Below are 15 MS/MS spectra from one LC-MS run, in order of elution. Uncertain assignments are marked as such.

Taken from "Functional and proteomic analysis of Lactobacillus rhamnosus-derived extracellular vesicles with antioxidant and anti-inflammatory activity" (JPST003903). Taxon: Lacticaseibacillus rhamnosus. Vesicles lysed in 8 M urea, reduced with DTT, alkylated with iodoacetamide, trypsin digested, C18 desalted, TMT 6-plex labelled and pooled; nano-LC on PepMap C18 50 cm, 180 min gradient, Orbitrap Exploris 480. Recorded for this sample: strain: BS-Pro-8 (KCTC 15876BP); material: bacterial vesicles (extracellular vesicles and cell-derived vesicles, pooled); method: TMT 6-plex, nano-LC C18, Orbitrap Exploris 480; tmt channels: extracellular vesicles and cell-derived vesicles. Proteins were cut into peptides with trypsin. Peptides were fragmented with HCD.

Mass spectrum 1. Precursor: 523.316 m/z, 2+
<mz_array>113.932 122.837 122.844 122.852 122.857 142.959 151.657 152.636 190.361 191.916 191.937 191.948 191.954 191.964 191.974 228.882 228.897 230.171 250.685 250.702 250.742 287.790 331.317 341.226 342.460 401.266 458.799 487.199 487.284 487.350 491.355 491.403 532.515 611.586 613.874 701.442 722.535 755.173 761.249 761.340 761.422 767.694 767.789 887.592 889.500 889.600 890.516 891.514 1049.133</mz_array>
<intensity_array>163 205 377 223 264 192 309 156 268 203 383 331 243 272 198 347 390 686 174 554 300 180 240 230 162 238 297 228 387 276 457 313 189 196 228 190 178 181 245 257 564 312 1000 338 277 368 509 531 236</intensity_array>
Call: no reliable match

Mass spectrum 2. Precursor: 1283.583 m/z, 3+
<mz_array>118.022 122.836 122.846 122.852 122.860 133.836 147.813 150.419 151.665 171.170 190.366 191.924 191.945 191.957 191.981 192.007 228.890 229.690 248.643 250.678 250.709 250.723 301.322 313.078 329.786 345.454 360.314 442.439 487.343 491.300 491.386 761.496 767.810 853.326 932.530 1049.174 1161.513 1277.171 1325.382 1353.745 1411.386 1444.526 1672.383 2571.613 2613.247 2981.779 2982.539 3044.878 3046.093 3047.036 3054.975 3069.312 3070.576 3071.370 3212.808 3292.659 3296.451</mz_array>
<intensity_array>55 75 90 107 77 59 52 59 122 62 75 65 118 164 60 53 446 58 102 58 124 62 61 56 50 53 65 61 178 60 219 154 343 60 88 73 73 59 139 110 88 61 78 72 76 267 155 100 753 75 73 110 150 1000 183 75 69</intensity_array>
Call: none found

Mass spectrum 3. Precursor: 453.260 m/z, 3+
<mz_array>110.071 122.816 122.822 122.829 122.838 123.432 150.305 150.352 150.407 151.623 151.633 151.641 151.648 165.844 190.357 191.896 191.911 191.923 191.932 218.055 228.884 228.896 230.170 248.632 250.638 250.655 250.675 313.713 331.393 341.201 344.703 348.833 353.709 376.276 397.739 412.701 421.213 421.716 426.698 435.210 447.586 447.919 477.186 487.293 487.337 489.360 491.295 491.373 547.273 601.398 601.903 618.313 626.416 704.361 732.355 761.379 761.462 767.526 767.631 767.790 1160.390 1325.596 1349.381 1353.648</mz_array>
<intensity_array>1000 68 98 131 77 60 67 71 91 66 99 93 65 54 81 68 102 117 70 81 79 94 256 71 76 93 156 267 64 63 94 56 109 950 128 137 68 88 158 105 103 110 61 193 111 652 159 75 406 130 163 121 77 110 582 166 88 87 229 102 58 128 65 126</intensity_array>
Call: [+229.1629]-AMDANHIK[+229.1629]
Probability: 70%
Peak assignments:
mz,ion
110.071,immonium H
230.170,whole tag
313.713,y3^2
376.276,y1
397.739,y5-NH3^2
426.698,b6-NH3^2
435.210,b6^2
447.586,parent-NH3^3
447.919,parent-NH3^3+i
489.360,y2
547.273,b3
618.313,b4
626.416,y3
704.361,a5
732.355,b5

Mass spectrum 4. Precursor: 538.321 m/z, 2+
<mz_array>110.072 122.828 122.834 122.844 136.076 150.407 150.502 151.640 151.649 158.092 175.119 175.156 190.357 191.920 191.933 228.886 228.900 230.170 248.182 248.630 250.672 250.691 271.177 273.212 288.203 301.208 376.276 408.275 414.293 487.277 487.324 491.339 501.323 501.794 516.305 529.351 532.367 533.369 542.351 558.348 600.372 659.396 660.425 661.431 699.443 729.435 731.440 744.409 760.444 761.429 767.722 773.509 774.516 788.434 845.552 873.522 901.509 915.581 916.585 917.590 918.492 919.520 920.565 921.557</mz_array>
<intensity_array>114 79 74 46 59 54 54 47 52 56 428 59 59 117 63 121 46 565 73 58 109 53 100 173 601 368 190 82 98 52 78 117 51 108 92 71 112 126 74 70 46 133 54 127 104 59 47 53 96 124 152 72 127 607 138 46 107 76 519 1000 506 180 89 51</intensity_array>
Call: [+229.1629]-GTLGTEIR
Probability: 75%
Peak assignments:
mz,ion
158.092,y1-NH3
175.119,y1
230.170,whole tag
271.177,y2-NH3
288.203,y2
501.323,b3
558.348,b4
659.396,b5
760.444,a6
788.434,b6

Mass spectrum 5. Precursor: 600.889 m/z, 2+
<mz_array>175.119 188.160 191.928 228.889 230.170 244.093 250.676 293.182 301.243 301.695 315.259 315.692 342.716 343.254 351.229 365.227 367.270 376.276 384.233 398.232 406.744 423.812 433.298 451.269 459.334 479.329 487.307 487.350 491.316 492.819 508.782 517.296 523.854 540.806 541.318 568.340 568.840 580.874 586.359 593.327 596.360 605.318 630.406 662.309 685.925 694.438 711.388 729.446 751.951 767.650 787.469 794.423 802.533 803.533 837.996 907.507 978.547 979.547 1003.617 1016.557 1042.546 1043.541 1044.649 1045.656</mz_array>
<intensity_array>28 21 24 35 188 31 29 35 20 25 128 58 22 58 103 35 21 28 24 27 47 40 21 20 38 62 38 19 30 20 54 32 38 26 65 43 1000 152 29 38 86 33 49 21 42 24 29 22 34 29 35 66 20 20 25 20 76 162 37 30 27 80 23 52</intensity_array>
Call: unidentified

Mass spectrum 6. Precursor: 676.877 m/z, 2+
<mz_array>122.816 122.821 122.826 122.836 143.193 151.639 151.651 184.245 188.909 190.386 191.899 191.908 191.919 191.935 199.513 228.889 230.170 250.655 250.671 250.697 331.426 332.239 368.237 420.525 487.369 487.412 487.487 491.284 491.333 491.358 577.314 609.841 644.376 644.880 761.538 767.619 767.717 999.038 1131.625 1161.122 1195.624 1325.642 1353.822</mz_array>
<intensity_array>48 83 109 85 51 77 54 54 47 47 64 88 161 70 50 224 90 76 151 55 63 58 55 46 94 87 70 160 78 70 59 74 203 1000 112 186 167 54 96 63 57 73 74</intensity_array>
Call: unassigned

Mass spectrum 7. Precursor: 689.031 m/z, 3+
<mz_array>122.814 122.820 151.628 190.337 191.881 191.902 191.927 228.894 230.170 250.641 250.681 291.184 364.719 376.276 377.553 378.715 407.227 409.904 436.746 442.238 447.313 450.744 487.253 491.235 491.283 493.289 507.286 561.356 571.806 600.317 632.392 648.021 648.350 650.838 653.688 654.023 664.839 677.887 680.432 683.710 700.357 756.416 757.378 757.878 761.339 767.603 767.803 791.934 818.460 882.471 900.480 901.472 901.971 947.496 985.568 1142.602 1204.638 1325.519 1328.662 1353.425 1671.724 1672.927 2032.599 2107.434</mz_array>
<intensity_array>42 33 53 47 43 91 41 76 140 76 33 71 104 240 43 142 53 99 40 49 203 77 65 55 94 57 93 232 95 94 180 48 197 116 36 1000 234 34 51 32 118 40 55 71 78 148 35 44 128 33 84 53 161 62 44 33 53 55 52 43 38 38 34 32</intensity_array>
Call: unknown

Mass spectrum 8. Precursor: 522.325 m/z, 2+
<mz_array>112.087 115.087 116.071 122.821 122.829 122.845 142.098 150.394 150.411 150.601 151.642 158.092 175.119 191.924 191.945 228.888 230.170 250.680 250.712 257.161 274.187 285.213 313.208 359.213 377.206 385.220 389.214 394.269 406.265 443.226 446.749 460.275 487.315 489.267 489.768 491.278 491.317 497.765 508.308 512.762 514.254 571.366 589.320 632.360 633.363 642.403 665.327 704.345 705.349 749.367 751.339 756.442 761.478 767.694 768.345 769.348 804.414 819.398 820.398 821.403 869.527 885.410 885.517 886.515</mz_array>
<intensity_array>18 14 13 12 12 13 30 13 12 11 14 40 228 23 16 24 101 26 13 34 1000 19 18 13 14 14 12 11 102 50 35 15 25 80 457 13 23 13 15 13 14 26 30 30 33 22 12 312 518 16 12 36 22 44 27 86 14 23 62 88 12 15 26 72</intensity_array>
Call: [+229.1629]-ELVANLR
Probability: 65%
Peak assignments:
mz,ion
112.087,immonium R-NH3
158.092,y1-NH3
175.119,y1
230.170,whole tag
359.213,b1
385.220,y3-NH3
571.366,b3
642.403,b4
756.442,b5
869.527,b6

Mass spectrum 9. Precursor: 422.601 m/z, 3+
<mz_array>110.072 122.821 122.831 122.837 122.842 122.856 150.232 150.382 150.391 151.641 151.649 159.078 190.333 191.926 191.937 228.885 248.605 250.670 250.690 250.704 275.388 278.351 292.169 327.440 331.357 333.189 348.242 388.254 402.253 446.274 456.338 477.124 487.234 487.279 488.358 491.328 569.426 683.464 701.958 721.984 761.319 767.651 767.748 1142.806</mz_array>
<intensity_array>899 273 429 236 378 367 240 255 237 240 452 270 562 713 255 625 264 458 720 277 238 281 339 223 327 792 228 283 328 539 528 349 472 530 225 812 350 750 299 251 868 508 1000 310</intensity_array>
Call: [+229.1629]-LLLNHISAR
Probability: 70%
Peak assignments:
mz,ion
110.072,immonium H
292.169,y5^2
333.189,y3
402.253,b5-NH3^2
446.274,y4
456.338,b2
569.426,b3
683.464,b4

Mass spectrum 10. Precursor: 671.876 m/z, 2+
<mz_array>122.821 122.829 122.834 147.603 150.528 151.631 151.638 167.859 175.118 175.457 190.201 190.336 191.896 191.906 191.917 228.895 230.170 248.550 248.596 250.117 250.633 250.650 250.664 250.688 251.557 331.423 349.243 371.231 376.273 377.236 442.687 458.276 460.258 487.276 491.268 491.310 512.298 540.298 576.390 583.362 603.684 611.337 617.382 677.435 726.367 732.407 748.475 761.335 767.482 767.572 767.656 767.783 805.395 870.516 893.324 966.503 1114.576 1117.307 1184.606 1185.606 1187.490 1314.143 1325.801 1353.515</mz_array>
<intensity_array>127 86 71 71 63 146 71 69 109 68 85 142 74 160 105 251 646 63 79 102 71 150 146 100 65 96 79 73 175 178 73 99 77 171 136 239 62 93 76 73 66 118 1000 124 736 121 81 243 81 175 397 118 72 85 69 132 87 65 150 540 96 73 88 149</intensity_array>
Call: [+229.1629]-FYADPSGK[+229.1629]
Probability: 65%
Peak assignments:
mz,ion
230.170,whole tag
349.243,a1
376.273,y1
377.236,b1
512.298,a2
540.298,b2
611.337,b3
617.382,y4
726.367,b4
732.407,y5
805.395,b5-H2O
966.503,y7

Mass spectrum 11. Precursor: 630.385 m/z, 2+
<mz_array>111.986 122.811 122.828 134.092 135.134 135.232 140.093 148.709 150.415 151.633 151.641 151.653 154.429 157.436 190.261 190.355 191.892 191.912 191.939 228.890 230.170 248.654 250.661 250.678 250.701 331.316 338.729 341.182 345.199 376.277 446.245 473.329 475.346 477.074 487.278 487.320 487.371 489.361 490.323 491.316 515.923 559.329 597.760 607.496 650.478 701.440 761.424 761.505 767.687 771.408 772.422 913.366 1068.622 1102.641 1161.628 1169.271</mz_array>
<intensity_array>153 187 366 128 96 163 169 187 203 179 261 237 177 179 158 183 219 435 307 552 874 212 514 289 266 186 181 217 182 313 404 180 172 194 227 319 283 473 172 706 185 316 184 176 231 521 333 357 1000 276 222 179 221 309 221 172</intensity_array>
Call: [+229.1629]-DTIPDLK[+229.1629]
Probability: 50%
Peak assignments:
mz,ion
230.170,whole tag
345.199,b1
376.277,y1
446.245,b2
489.361,y2
559.329,b3
701.440,y4
771.408,b5

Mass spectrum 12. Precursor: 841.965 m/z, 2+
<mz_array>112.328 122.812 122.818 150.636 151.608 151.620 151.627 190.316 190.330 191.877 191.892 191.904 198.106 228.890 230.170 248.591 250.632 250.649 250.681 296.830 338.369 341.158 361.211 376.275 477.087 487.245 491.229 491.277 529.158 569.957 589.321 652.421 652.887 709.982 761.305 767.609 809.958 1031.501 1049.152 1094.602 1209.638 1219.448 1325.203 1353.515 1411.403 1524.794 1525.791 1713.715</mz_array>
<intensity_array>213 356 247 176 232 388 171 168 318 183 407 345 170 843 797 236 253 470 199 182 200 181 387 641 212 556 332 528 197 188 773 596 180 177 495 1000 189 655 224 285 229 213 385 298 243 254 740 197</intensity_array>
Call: [+229.1629]-MIDAQQDYIK[+229.1629]
Probability: 75%
Peak assignments:
mz,ion
230.170,whole tag
361.211,b1
376.275,y1
589.321,b3
652.421,y3
1031.501,b7
1094.602,y7
1209.638,y8

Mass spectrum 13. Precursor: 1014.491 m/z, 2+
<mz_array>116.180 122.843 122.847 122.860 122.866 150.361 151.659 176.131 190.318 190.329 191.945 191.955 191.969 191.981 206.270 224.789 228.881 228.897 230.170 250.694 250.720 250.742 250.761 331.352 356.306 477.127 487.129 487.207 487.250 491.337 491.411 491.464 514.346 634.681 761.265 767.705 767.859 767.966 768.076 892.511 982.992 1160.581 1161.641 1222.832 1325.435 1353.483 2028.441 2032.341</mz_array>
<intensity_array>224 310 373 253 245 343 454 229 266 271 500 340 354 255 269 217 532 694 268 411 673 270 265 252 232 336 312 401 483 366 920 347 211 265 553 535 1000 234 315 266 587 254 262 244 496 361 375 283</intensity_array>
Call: no confident match

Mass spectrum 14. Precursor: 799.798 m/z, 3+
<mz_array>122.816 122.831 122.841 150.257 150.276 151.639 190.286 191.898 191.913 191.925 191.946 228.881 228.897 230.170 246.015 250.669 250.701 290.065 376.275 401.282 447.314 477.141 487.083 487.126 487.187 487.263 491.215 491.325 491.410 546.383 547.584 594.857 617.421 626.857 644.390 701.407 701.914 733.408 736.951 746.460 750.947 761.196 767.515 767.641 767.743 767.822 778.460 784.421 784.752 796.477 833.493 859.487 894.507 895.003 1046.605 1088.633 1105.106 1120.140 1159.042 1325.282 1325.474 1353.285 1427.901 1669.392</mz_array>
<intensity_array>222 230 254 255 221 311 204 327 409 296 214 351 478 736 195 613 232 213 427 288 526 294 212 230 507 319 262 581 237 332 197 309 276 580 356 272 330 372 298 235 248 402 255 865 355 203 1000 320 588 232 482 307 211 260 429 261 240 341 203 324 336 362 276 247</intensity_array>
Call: [+229.1629]-EK[+229.1629]IM[+15.9949]FEVGGVSEAVAK[+229.1629]
Probability: 99%
Peak assignments:
mz,ion
230.170,whole tag
376.275,y1
447.314,y2
546.383,y3
617.421,y4
626.857,b6^2
733.408,b9^2
746.460,y5
778.460,parent-CH4SO^3
833.493,y6
1046.605,y9

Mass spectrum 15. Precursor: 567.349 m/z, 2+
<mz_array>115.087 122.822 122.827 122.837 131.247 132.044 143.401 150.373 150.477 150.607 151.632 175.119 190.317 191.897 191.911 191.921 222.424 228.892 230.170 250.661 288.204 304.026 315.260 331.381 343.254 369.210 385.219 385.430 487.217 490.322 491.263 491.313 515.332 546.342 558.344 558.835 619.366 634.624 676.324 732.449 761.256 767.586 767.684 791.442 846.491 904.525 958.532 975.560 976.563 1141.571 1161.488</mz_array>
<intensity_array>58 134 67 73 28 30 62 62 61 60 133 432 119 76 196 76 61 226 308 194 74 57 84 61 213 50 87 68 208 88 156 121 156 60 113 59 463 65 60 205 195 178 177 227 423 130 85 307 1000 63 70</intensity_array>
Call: [+229.1629]-LFEINIR
Probability: 85%
Peak assignments:
mz,ion
175.119,y1
230.170,whole tag
288.204,y2
315.260,a1
343.254,b1
385.219,y3-NH3
490.322,b2
515.332,y4
558.344,parent-H2O^2
558.835,parent-NH3^2
619.366,b3
732.449,b4
791.442,y6
846.491,b5